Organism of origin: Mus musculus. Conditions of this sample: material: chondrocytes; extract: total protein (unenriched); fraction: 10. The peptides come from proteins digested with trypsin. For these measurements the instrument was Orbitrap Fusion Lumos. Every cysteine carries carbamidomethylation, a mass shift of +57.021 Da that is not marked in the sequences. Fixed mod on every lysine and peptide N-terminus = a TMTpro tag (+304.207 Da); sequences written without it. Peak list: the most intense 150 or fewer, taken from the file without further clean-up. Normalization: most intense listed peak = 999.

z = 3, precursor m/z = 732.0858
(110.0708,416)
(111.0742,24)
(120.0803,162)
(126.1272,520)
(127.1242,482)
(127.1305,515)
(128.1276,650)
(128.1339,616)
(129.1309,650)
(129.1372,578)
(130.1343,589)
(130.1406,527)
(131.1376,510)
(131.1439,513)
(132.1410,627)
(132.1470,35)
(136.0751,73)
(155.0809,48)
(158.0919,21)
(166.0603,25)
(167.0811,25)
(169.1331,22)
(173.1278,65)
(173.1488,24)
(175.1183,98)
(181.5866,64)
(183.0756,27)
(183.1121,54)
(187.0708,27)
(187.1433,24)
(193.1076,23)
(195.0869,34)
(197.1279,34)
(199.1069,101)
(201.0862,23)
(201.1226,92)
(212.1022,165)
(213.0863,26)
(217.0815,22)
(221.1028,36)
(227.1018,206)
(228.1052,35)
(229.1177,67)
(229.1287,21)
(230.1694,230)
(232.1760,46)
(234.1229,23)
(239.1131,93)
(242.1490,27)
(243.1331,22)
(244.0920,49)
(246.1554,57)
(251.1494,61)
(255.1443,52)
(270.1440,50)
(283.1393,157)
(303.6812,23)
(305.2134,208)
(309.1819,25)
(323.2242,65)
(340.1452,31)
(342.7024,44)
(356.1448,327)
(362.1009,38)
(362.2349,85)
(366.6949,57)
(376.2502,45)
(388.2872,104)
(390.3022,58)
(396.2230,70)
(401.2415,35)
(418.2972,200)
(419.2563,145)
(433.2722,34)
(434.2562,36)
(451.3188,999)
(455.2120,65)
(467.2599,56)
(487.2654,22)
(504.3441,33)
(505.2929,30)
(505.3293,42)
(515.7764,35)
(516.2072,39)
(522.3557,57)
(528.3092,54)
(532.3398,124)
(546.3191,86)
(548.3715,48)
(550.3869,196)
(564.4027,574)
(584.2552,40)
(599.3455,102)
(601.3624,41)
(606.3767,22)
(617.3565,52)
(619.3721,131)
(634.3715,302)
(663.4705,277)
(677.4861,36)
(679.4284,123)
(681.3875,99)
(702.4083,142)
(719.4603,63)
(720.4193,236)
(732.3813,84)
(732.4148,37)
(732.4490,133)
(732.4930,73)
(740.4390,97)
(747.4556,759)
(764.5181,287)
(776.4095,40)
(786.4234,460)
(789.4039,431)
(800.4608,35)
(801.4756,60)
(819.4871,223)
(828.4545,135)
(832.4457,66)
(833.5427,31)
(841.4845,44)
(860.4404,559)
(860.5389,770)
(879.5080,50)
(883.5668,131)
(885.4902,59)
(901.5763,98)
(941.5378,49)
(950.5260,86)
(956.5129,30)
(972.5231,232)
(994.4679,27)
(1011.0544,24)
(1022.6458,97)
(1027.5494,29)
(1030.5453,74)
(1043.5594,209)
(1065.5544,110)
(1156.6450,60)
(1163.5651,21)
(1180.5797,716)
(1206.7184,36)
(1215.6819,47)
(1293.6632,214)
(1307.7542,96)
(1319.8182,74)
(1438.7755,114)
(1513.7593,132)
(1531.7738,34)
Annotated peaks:
| m/z | ion |
|---|---|
| 110.0708 | imm(H) |
| 111.0742 | imm(H) isotope |
| 126.1272 | reporter |
| 127.1242 | reporter |
| 127.1305 | reporter |
| 128.1276 | reporter |
| 128.1339 | reporter |
| 129.1309 | reporter |
| 129.1372 | reporter |
| 130.1343 | reporter |
| 130.1406 | reporter |
| 131.1376 | reporter |
| 131.1439 | reporter |
| 132.1410 | reporter |
| 132.1470 | reporter |
| 305.2134 | cleaved tag |
| 362.1009 | internal MDD |
| 401.2415 | internal LSTV |
| 419.2563 | b1 |
| 451.3188 | y1 |
| 504.3441 | a2 |
| 532.3398 | b2 |
| 564.4027 | y2 |
| 601.3624 | b3-H2O |
| 619.3721 | b3 |
| 663.4705 | y3 |
| 702.4083 | b4-H2O |
| 720.4193 | b4 |
| 764.5181 | y4 |
| 801.4756 | b5-H2O |
| 819.4871 | b5 |
| 883.5668 | y5-H2O |
| 901.5763 | y5 |
| 950.5260 | b6 |
| 1065.5544 | b7 |
| 1180.5797 | b8 |
| 1293.6632 | b9 |
| 1513.7593 | b11-H2O |
| 1531.7738 | b11 |
Peptide candidates:
1. NLSTVMDDIHTVLK - 0.99
Share of listed intensity explained: 54%; Bond coverage: 13 of 13; Source protein: Cell division cycle and apoptosis regulator protein 1 (Ccar1, Q8CH18); Position in protein: 1113-1126
Probably mixed in: GPSADGALGVSISAPGGAIASVPNWTLR/4 at m/z 732.15, with y1 175.1183, b3 546.3191, b4 617.3565, b5 732.3813, y6 786.4234, b6 789.4039, b7 860.4404, y7 885.4902, y8 972.5231, b9 1030.5453, y9 1043.5594, y10 1156.6450, y14 1438.7755